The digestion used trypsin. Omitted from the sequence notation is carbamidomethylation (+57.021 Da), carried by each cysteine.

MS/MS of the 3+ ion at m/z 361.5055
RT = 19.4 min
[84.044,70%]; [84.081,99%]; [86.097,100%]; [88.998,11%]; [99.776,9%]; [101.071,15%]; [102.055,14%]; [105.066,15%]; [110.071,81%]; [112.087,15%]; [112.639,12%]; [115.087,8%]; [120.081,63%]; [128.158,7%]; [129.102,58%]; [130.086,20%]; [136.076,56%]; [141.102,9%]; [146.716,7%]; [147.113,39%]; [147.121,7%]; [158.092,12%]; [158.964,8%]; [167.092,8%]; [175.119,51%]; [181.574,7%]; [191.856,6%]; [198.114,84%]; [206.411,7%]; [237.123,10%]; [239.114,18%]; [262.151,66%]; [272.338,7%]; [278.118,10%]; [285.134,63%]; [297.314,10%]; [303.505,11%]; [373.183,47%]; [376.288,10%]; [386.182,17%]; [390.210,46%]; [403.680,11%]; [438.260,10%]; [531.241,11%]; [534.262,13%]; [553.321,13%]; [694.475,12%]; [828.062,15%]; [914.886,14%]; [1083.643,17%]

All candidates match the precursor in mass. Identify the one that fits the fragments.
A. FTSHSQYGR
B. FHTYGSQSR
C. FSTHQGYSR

FHTYGSQSR (B). b and y ions with a match: 1 for A, 6 for B and 2 for C.

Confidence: firm
What each peak is: 110.071 immonium H | 84.044 immonium Q-NH3 | 262.151 y2 | 285.134 b2 | 120.081 immonium F | 136.076 immonium Y | 175.119 y1 | 373.183 y3-NH3 | 390.210 y3 | 386.182 b3 | 101.071 immonium Q | 112.087 immonium R-NH3 | 534.262 y5 | 158.092 y1-NH3